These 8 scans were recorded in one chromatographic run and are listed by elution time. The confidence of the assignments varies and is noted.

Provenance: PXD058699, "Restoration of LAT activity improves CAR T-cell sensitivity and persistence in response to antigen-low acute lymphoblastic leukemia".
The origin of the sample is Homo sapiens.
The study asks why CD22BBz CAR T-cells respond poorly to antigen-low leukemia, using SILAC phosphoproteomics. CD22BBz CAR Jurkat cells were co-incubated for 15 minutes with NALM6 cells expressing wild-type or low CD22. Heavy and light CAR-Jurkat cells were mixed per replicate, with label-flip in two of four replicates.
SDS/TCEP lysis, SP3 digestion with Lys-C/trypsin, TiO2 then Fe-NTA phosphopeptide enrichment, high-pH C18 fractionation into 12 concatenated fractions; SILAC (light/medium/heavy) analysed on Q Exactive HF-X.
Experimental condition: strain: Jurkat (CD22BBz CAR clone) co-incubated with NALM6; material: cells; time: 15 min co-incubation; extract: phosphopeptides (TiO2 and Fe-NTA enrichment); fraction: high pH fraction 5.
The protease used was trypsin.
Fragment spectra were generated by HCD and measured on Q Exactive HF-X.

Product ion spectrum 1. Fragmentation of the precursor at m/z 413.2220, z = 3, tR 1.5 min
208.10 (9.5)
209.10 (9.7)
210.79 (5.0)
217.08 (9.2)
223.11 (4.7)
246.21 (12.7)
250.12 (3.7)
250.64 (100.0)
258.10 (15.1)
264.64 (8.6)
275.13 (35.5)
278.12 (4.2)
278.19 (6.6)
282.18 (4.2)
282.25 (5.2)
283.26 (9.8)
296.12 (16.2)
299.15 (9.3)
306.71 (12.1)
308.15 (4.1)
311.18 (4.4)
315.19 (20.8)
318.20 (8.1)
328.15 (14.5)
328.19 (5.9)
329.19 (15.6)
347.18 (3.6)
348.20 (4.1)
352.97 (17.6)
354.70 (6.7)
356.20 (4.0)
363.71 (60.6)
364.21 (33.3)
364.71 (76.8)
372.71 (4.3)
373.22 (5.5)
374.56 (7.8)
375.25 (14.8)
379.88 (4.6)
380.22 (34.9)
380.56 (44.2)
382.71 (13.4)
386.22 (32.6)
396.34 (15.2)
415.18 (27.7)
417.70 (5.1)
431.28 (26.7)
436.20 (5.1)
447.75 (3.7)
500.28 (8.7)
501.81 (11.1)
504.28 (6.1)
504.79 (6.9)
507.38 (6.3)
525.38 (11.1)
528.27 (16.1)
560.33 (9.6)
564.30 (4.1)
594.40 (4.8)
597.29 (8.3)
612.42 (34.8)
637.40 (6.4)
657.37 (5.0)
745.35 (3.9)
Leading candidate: HHAS[+79.9663]ISELK[+4.0251]K[+4.0251], very high
Species: Homo sapiens
Assigned peaks:
380.56 p-H3PO4+++
275.13 b2+
612.42 y5+
415.18 b4-H3PO4+
528.27 b5-H3PO4+
396.34 y3+
328.15 b3-H2O+
306.71 y5++
501.81 y9-H3PO4++
525.38 y4+
283.26 y2+
208.10 b4-H3PO4++
264.64 b5-H3PO4++
507.38 y4-H2O+
594.40 y5-H2O+
308.15 b6-H3PO4++

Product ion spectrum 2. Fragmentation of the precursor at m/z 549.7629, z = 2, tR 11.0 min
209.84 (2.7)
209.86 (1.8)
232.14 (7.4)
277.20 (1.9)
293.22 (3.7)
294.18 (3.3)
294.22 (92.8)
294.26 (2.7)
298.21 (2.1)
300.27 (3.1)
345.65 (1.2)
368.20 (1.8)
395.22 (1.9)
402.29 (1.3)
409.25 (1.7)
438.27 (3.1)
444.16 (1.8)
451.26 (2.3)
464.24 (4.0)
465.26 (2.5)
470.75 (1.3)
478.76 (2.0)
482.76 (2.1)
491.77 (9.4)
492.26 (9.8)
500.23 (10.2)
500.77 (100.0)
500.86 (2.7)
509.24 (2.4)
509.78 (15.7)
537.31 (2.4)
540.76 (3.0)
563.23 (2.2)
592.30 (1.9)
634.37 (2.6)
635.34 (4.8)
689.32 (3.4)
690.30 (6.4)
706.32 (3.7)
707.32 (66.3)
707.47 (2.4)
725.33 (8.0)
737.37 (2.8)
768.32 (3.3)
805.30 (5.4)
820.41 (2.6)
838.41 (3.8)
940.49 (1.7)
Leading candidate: R[+6.0201]TMS[+79.9663]QDLR[+6.0201], very high
Species: Homo sapiens
Assigned peaks:
500.77 p-H3PO4++
294.22 y2+
707.32 b6-H3PO4+
805.30 b6+
464.24 b4-H3PO4+
838.41 y7-H3PO4+
540.76 p-H2O++
737.37 y6-H3PO4+
820.41 b7-H3PO4+
537.31 y4+
592.30 b5-H3PO4+
277.20 y2-NH3+
395.22 b3+
409.25 y3+

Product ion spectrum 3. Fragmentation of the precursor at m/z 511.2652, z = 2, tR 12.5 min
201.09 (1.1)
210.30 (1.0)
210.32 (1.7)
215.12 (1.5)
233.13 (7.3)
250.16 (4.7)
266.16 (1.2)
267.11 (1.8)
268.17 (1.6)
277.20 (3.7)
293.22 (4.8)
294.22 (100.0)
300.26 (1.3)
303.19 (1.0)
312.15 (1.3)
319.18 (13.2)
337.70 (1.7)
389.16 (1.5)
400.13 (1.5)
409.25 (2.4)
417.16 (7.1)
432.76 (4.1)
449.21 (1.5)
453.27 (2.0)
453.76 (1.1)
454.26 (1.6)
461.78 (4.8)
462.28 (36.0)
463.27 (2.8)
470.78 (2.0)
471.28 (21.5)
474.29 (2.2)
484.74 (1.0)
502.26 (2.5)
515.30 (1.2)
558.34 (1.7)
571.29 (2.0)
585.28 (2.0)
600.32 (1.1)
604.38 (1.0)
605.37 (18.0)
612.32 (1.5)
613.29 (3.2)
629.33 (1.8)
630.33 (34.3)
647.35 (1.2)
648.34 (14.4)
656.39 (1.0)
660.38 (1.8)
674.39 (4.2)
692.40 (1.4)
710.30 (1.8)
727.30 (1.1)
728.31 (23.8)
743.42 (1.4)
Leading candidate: SR[+6.0201]S[+79.9663]PVDLR[+6.0201], very high
Species: Homo sapiens
Assigned peaks:
294.22 y2+
462.28 p-H3PO4++
630.33 b6-H3PO4+
728.31 b6+
605.37 y5+
319.18 b3-H3PO4+
233.13 b2-NH3+
417.16 b3+
250.16 b2+
674.39 y6-H3PO4+
277.20 y2-NH3+
613.29 b5+
502.26 p-H2O++
409.25 y3+
585.28 a5+
710.30 b6-H2O+
337.70 y6-H3PO4++
389.16 a3+
400.13 b3-NH3+
743.42 b7-H3PO4+
312.15 int. PVD
515.30 b5-H3PO4+
303.19 y5++

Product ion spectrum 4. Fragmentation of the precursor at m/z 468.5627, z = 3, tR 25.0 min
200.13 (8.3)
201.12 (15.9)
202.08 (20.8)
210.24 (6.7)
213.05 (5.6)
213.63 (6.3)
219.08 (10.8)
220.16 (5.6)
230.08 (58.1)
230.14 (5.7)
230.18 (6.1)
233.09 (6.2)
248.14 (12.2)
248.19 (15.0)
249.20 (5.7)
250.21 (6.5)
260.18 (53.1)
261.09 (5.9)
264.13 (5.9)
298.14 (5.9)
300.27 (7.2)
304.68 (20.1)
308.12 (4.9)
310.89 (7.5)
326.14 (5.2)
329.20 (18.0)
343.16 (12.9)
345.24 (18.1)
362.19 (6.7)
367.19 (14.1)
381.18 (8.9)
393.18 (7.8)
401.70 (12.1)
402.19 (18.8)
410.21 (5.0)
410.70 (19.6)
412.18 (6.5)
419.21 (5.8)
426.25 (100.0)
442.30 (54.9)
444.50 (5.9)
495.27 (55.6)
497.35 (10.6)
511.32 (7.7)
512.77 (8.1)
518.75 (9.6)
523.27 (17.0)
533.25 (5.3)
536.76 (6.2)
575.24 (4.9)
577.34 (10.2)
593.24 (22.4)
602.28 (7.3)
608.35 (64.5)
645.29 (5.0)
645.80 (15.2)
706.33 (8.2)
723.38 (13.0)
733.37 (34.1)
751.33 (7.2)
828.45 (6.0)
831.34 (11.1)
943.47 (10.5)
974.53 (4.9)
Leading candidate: LSMEDSK[+4.0251]S[+79.9663]PPPK[+4.0251], high / LSMEDS[+79.9663]K[+4.0251]SPPPK[+4.0251], very low
The site of the modification is ambiguous.
Species: Homo sapiens
Assigned peaks under the best match:
442.30 y4+
345.24 y3+
201.12 b2+
645.80 y11++
248.19 y2+
943.47 y8+
511.32 y5-H3PO4+
602.28 y10++
536.76 y9++
230.18 y2-H2O+
828.45 y7+
974.53 y9-H3PO4+

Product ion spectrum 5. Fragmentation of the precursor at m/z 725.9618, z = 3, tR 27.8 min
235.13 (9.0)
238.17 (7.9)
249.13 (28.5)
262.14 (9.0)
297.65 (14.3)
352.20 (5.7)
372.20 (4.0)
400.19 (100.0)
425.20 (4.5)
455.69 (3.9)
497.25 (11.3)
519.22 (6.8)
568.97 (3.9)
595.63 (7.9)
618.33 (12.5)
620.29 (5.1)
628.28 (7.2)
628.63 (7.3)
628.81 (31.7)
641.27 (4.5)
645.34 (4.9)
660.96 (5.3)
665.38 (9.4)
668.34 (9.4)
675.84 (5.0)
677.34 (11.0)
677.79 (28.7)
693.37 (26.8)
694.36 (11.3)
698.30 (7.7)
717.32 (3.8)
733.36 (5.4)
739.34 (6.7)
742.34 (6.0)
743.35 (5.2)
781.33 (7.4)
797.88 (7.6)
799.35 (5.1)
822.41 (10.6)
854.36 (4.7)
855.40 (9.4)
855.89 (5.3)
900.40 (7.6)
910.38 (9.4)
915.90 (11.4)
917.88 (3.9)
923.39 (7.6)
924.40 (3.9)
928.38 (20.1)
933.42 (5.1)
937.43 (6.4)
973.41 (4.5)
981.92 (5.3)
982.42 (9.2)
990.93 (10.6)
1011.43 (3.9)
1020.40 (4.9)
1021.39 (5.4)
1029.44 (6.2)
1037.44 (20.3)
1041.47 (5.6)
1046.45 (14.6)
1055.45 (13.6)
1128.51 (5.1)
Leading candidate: TLHC[+57.0215]EGTEINS[+79.9663]DDEQESK[+4.0251], very high
Species: Homo sapiens
Assigned peaks:
1037.44 y9-H3PO4+
928.38 b8+
910.38 b8-H2O+
238.17 y2+
698.30 b6+
923.39 y8-H3PO4+
781.33 b7-H2O+
519.22 y9-H3PO4++
739.34 y6+
352.20 b3+
1041.47 b9+
799.35 b7+
854.36 y7+
641.27 b5+
455.69 b8-H2O++

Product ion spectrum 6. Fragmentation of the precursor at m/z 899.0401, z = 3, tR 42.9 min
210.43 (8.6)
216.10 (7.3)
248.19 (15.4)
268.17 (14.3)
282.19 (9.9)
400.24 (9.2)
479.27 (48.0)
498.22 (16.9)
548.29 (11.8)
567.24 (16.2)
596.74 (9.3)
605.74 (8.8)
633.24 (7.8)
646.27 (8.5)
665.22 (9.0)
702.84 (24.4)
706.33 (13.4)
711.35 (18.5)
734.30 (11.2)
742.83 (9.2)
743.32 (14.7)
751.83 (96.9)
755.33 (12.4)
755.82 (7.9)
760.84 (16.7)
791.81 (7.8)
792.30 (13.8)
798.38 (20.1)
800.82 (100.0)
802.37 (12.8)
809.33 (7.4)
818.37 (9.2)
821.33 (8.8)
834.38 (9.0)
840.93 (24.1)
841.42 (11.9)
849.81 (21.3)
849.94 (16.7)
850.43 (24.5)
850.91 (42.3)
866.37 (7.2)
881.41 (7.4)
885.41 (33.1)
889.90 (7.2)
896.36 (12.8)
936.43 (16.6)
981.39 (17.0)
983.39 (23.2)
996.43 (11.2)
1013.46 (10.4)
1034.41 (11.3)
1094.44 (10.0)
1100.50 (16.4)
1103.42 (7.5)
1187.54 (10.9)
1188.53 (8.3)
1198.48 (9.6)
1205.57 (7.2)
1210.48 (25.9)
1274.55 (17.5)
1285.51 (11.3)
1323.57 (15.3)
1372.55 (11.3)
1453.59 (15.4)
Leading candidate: SNM[+15.9949]HFTSSSTGGLSSSQSSYS[+79.9663]PSNR[+6.0201], very high
Species: Homo sapiens
Assigned peaks:
479.27 y4+
885.41 y8-H3PO4+
1210.48 b12+
983.39 y8+
798.38 y7-H3PO4+
711.35 y6-H3PO4+
1100.50 y10-H3PO4+
1323.57 b13+
743.32 y13++
792.30 y6-NH3+
896.36 y7+
548.29 y5-H3PO4+
1285.51 y11+
1372.55 y12+
734.30 b6+
1187.54 y11-H3PO4+
1013.46 y9-H3PO4+
1094.44 y9-NH3+
1198.48 y10+
596.74 b12-H2O++
605.74 b12++
821.33 b7+
646.27 y5+
633.24 b5+
809.33 y6+
216.10 int. TGG
866.37 p-H3PO4+++

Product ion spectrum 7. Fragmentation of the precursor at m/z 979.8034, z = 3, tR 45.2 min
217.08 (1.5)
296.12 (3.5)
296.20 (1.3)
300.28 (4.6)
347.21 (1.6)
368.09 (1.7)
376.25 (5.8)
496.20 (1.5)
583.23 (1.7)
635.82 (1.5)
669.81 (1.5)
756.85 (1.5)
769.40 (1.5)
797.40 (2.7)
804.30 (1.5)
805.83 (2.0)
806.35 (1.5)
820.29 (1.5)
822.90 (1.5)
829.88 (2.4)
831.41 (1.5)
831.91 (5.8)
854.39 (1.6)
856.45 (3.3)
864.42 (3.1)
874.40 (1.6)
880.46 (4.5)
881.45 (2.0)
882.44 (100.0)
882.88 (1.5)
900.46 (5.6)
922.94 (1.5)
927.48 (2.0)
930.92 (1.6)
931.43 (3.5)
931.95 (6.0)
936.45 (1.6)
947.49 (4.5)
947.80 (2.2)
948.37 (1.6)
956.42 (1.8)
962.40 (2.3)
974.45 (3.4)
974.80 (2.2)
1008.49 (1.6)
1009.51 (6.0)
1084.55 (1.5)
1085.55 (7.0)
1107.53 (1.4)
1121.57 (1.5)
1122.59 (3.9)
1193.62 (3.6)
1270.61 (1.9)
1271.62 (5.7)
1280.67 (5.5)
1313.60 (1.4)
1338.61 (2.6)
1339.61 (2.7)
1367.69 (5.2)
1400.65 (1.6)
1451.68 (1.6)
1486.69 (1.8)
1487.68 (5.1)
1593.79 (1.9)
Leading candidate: LTVENS[+79.9663]PK[+4.0251]QEAGISEGQGTAGEEEEK[+4.0251]K[+4.0251], moderate / LT[+79.9663]VENSPK[+4.0251]QEAGISEGQGTAGEEEEK[+4.0251]K[+4.0251], very low
The site of the modification is ambiguous.
Species: Homo sapiens
Assigned peaks under the best match:
1085.55 y10+
856.45 y7+
864.42 y17++
1339.61 b12+ 13C
1338.61 b12+
927.48 y8+
1270.61 y12+
1486.69 y14+
854.39 b16-NH3++
635.82 y12++
669.81 b12++
296.20 b3-H2O+

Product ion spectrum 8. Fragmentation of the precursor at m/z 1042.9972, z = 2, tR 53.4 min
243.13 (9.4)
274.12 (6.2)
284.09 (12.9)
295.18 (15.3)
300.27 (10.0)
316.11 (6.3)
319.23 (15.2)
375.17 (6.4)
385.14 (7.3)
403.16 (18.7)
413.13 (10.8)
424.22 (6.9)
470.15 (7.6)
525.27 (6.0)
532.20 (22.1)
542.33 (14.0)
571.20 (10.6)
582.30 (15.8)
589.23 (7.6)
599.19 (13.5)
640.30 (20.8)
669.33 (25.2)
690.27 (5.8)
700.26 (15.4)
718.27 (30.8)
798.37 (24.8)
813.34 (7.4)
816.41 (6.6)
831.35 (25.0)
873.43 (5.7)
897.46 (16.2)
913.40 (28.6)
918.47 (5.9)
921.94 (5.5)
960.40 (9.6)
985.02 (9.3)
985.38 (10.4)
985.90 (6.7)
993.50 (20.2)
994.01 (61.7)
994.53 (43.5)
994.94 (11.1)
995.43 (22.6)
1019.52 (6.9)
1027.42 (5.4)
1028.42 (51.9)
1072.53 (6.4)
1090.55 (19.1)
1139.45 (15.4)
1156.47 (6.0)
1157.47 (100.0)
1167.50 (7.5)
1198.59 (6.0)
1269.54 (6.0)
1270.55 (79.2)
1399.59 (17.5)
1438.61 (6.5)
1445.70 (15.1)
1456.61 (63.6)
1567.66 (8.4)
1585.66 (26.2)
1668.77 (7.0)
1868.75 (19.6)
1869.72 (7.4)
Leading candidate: LELDGEK[+4.0251]ETAPEEPGS[+79.9663]PAK[+4.0251], high
Species: Homo sapiens
Assigned peaks:
994.01 p-H3PO4++
995.43 y9+
640.30 y6+
1090.55 b10+
897.46 y9-H3PO4+
319.23 y3+
1445.70 b13+
542.33 y6-H3PO4+
243.13 b2+
1668.77 b16-H3PO4+
1019.52 b9+
816.41 y16-H3PO4++
1072.53 b10-H2O+
1198.59 y12-H3PO4+
918.47 b8+
921.94 y17++